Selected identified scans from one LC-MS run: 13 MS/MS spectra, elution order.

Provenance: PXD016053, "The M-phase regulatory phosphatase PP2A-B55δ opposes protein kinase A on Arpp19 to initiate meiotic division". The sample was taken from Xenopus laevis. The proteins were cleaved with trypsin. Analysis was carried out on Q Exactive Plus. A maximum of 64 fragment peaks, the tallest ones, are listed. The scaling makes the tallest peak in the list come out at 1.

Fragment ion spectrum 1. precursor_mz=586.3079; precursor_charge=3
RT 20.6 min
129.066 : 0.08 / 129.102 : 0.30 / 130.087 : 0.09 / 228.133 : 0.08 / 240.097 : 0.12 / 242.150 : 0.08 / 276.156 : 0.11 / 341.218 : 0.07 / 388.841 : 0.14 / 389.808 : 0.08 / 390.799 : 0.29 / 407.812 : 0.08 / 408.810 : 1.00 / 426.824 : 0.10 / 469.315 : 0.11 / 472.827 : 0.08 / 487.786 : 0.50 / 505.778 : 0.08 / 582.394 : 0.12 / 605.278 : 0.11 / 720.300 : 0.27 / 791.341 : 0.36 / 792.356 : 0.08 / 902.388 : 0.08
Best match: KIQVLQQQADEAEEK
Estimated probability: 0.90
Mods: none
Molecular formula: C74H125N21O28
Order not fixed by the main ion series: K1-V4, E11-E13, E14-K15
Fragment assignments: 129.102 y1-H2O, 130.087 y1-NH3, 276.156 y2, 341.218 IQV internal, 469.315 b4, 582.394 b5, 605.278 y5, 720.300 y6, 791.341 y7, 902.388 y8-NH3

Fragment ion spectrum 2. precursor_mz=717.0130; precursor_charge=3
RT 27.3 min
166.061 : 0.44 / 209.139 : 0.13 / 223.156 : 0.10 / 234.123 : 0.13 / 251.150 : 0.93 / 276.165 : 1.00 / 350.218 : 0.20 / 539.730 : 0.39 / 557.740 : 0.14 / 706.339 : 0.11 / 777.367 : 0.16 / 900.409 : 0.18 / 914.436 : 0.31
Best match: IHVSDQEIQNAHASLDDTR
Estimated probability: 0.90
Mods: none
Molecular formula: C88H141N29O34
Order not fixed by the main ion series: I1-H2, S4-A11, S14-D17, T18-R19
Fragment assignments: 223.156 a2, 251.150 b2, 276.165 y2, 350.218 b3, 706.339 y6, 777.367 y7, 900.409 y16++, 914.436 y8

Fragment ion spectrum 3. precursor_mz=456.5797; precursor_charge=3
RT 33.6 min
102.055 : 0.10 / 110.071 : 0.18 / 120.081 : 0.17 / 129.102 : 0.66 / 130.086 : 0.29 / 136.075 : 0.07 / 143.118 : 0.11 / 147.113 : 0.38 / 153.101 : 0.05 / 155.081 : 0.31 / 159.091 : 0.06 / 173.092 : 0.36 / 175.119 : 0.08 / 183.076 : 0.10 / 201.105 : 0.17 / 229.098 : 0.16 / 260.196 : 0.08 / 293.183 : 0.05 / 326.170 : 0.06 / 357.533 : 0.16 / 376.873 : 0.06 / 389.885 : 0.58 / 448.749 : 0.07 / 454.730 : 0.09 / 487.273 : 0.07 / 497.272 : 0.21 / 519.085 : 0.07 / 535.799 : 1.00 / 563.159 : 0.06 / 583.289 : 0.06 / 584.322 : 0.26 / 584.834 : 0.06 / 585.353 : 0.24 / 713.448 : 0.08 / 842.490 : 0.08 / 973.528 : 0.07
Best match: EAPPMEKPEVIK
Estimated probability: 0.99
Mods: none
Molecular formula: C61H102N14O19S
Order not fixed by the main ion series: E1-A2, P8-V10
Fragment assignments: 102.055 a1, 129.102 y1-H2O, 130.086 y1-NH3, 147.113 y1, 173.092 a2, 183.076 b2-H2O, 201.105 PM-CO internal, 229.098 PM internal, 260.196 y2, 293.183 y5++, 326.170 PEV internal, 357.533 y9+++, 389.885 y10+++, 487.273 y8++, 535.799 y9++, 583.289 PPMEK internal, 584.322 y10++, 585.353 y5, 713.448 y6, 842.490 y7, 973.528 y8

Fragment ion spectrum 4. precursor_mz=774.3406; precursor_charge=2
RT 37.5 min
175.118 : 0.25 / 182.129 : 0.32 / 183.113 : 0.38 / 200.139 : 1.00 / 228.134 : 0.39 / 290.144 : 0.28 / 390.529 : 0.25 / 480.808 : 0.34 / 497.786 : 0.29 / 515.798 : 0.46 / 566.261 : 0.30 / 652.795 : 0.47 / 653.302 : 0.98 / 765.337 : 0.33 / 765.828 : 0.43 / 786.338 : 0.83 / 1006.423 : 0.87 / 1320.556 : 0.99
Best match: QVGQEGYGYFEDR
Estimated probability: 0.99
Mods: none
Molecular formula: C68H94N18O24
Order not fixed by the main ion series: Q1-V2, G3-E5, G6-Y7, G8-Y9, F10-E11
Fragment assignments: 175.118 y1, 200.139 a2, 228.134 b2, 290.144 y2, 566.261 y4, 765.337 parent-H2O++, 765.828 parent-NH3++, 786.338 y6, 1006.423 y8, 1320.556 y11

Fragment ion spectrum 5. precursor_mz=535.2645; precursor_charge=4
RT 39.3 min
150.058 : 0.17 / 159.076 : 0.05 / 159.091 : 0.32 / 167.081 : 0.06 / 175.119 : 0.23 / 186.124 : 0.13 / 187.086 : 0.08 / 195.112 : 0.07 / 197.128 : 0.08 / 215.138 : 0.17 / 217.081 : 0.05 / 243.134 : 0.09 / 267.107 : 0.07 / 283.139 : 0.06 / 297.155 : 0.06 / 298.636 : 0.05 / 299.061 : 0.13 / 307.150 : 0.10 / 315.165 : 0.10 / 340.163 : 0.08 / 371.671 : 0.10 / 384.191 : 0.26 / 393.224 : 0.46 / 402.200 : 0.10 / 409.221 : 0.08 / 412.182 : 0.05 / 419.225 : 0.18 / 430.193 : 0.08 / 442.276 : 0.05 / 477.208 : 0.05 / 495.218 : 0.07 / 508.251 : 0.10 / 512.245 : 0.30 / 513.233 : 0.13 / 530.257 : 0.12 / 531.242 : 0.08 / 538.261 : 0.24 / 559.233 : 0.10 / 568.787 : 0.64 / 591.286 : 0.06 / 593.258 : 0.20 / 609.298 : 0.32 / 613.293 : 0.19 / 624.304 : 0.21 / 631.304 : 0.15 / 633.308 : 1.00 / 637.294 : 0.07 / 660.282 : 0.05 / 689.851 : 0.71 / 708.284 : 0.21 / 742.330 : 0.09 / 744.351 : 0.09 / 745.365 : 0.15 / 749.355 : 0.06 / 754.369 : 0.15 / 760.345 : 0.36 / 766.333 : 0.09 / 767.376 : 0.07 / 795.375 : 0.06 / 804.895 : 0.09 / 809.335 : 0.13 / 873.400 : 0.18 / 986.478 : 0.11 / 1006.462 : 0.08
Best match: KGESQTEIEITREEDFAR
Estimated probability: 0.99
Mods: none
Molecular formula: C89H144N26O35
Order not fixed by the main ion series: K1-G2, T11-R12, F16-A17
Fragment assignments: 175.119 y1, 186.124 b2, 197.128 IT-H2O internal, 215.138 IT internal, 217.081 ES internal, 243.134 EI internal, 297.155 b3-H2O, 307.150 b6-H2O++, 315.165 b3, 371.671 b7-H2O++, 384.191 b4-H2O, 393.224 y3, 402.200 b4, 508.251 y4, 512.245 y8++, 513.233 b5-NH3, 530.257 b5, 568.787 y9++, 613.293 b6-H2O, 624.304 y10-H2O++, 631.304 b6, 633.308 y10++, 637.294 y5, 689.851 y11++, 742.330 b7-H2O, 745.365 y12-H2O++, 754.369 y12++, 760.345 b7, 766.333 y6, 804.895 y13++, 1006.462 y8-NH3

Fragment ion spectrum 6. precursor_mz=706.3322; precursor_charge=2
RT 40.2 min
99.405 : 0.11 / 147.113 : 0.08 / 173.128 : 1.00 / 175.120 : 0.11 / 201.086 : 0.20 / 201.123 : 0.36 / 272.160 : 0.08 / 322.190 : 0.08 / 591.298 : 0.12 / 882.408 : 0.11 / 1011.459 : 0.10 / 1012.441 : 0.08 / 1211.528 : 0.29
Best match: SIAEEQYSDLEK
Estimated probability: 0.99
Mods: none
Molecular formula: C60H94N14O25
Order not fixed by the main ion series: S1-I2, E5-Y7, S8-E11
Fragment assignments: 147.113 y1, 173.128 a2, 201.086 AE internal, 201.123 b2, 272.160 b3, 591.298 y5, 1011.459 y8

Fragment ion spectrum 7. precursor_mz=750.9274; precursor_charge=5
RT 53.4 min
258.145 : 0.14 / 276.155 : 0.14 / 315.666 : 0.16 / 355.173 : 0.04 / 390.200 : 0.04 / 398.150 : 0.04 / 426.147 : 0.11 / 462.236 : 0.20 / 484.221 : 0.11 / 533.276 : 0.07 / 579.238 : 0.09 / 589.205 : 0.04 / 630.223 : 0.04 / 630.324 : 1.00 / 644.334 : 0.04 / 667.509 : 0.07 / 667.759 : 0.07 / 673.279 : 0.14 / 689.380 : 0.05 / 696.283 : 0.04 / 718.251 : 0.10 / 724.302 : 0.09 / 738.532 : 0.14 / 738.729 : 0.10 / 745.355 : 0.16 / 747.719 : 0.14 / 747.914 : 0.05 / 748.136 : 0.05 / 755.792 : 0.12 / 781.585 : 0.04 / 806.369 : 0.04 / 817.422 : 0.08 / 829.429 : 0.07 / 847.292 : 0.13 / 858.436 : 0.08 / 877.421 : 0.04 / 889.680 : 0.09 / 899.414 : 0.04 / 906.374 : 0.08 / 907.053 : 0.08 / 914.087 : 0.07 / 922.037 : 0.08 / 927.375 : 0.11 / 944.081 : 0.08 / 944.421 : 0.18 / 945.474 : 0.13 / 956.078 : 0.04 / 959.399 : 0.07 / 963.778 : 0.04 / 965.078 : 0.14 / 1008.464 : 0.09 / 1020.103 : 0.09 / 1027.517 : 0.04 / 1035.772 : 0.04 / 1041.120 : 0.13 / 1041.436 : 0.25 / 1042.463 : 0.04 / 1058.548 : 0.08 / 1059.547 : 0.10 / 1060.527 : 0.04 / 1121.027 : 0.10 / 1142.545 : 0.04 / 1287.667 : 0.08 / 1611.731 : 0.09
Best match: M[+15.9949]DHYEEHNKYM[+15.9949]PQEDDWDRDLLLDPAWEK
Estimated probability: 0.90
Mods: oxidation on M1 and oxidation on M11
Molecular formula: C164H232N42O56S2
Order not fixed by the main ion series: M1-M11, P12-Q13, E14-D20, E28-K29
Fragment assignments: 258.145 y2-H2O, 276.155 y2, 315.666 y5++, 462.236 y3, 484.221 PAWE internal, 533.276 y4, 579.238 b13+++, 630.324 y5, 673.279 b10-H2O++, 745.355 y6, 755.792 b11++, 858.436 y7, 877.421 y14-H2O++, 889.680 b20+++, 927.375 b21+++, 965.078 b22+++, 1008.464 y16++, 1041.120 b24+++, 1121.027 y18++

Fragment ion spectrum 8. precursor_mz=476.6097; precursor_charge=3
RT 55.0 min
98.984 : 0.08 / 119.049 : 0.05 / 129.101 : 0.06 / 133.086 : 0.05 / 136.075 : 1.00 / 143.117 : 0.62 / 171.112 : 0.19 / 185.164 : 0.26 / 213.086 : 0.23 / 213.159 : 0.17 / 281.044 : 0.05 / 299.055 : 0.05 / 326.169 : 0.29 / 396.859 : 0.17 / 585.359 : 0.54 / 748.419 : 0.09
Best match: GILVEPAYPDIIK
Estimated probability: 0.90
Mods: none
Molecular formula: C68H110N14O19
Taxon: Xenopus laevis
Order not fixed by the main ion series: G1-I2, L3-A7, P9-K13
Fragment assignments: 129.101 y1-H2O, 136.075 immonium Y, 143.117 a2, 171.112 b2, 185.164 LV-CO internal, 213.086 PD internal, 213.159 LV internal, 326.169 VEP internal, 585.359 y5, 748.419 y6

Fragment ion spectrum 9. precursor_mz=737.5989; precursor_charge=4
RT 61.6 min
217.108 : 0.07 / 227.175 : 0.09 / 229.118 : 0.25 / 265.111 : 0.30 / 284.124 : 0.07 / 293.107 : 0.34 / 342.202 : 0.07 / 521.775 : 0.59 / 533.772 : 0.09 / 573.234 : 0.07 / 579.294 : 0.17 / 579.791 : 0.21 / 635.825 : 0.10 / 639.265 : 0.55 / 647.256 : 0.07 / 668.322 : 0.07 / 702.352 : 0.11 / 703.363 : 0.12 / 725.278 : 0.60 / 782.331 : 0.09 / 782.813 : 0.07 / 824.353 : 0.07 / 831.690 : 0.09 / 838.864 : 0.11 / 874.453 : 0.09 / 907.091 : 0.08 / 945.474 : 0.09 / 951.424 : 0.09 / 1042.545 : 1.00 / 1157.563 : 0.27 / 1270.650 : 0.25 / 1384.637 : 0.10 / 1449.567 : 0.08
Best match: YMPQEDDWDRDLLLDPAWEKQQR
Estimated probability: 0.90
Mods: none
Molecular formula: C130H191N35O42S
Order not fixed by the main ion series: Y1-L12, W18-R23
Fragment assignments: 227.175 LL internal, 229.118 DL internal, 284.124 DPA internal, 342.202 DLL internal, 521.775 y8++, 579.294 y9++, 579.791 y9++ iso1, 635.825 y10++, 782.813 b12++, 874.453 y6, 945.474 y7, 1042.545 y8, 1157.563 y9, 1270.650 y10

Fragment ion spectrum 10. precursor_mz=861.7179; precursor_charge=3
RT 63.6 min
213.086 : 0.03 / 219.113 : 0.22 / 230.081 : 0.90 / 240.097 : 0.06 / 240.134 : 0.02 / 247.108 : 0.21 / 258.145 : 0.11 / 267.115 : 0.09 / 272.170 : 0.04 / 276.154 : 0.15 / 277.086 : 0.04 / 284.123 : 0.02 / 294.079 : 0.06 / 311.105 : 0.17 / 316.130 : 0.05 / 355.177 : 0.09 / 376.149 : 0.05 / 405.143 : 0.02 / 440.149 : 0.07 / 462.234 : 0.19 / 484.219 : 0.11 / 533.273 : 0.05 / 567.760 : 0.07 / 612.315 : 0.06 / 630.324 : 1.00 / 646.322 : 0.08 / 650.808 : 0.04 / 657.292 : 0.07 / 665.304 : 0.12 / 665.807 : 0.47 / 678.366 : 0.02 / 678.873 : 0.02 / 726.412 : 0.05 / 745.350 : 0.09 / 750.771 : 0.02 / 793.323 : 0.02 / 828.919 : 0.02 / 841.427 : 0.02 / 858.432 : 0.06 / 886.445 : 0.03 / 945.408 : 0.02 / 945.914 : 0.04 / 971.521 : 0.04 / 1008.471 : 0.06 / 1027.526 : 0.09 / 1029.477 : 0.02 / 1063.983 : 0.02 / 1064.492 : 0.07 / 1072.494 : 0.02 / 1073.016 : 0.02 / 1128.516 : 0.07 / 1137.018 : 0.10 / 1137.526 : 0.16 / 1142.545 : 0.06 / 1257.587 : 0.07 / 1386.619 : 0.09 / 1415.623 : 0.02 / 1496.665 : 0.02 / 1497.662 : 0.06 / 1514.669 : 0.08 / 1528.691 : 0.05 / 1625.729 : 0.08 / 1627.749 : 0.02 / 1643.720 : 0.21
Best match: YM[+15.9949]EQEDDWDRDLLLDPAWEK
Estimated probability: 0.99
Mods: oxidation on M2
Molecular formula: C114H163N27O40S
Order not fixed by the main ion series: Y1-M2, E5-D6, W8-D9, R10-L12, E19-K20
Fragment assignments: 247.108 b2-CH4SO, 258.145 y2-H2O, 276.154 y2, 284.123 DPA internal, 311.105 b2, 355.177 PAW internal, 376.149 b3-CH4SO, 405.143 M[+15.9949]EQ internal, 440.149 b3, 462.234 y3, 484.219 PAWE internal, 533.273 y4, 612.315 y5-H2O, 630.324 y5, 678.366 y11++, 678.873 y11++ iso1, 745.350 y6, 828.919 y13++, 858.432 y7, 886.445 y14++, 971.521 y8, 1008.471 y16++, 1063.983 y17-NH3++, 1072.494 y17++, 1128.516 y18-NH3++, 1137.018 y18++, 1137.526 y18++ iso1

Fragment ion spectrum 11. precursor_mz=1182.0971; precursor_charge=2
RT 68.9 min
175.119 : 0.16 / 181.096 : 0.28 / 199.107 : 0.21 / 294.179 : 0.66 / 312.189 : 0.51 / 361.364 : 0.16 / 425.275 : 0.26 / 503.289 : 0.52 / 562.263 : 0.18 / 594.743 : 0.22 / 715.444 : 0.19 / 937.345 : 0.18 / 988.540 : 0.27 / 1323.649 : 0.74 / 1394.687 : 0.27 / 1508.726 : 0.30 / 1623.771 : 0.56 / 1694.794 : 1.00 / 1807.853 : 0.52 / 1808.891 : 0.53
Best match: MLPTIIADNAGYDSADLVSQLR
Estimated probability: 0.90
Mods: none
Molecular formula: C102H167N27O35S
Order not fixed by the main ion series: M1-I6, G11-D13, S14-D16, L17-V18, S19-L21
Fragment assignments: 175.119 y1, 181.096 PT-H2O internal, 199.107 PT internal, 294.179 LPT-H2O internal, 312.189 LPT internal, 425.275 LPTI internal, 503.289 y4, 715.444 y6, 988.540 y9, 1323.649 y12, 1394.687 y13, 1508.726 y14, 1623.771 y15, 1694.794 y16

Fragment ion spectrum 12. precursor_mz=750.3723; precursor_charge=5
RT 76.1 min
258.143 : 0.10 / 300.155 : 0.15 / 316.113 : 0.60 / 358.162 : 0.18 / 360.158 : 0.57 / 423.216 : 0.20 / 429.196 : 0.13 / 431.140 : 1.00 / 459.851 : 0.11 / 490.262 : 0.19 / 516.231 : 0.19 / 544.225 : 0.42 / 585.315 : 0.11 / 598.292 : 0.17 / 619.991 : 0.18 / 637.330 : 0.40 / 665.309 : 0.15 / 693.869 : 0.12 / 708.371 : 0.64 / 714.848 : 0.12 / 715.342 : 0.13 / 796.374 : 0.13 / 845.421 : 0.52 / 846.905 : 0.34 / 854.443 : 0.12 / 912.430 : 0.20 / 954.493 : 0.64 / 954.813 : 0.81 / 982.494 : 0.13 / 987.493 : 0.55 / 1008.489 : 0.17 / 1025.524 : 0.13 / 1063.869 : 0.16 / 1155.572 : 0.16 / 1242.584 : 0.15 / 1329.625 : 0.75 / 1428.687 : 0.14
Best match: MLDAEDIVGTARPDQKAIMTYVSSFYHAFSGAQK
Estimated probability: 0.90
Mods: none
Molecular formula: C166H255N43O52S2
Order not fixed by the main ion series: M1-D3, A4-I7, V8-I18, S24-F25, S30-K34
Fragment assignments: 258.143 y2-NH3, 300.155 LDA internal, 316.113 DAE internal, 358.162 EDI internal, 360.158 b3, 423.216 y8++, 429.196 LDAE internal, 431.140 DAED internal, 490.262 y5, 637.330 y6, 665.309 y12++, 708.371 y7, 714.848 y13++, 796.374 y14++, 845.421 y8, 846.905 y15++, 912.430 y16++, 987.493 y27+++, 1008.489 y9, 1242.584 y11, 1329.625 y12, 1428.687 y13

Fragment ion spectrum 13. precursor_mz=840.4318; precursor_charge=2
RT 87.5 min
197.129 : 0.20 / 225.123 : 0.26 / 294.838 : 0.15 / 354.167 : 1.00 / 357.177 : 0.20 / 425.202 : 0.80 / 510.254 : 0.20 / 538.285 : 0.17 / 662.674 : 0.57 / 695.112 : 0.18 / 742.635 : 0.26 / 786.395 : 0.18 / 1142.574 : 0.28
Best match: [-17.0265]-QLEAIDQLYLEYAK
Estimated probability: 0.90
Mods: cyclisation to pyroglutamate on the N-terminus
Molecular formula: C78H118N16O25
Order not fixed by the main ion series: Q1-L2, D6-L8, Y9-L10, E11-K14
Fragment assignments: 197.129 a2, 225.123 b2, 354.167 b3, 357.177 IDQ internal, 425.202 b4, 510.254 y4, 538.285 b5, 786.395 y6, 1142.574 y9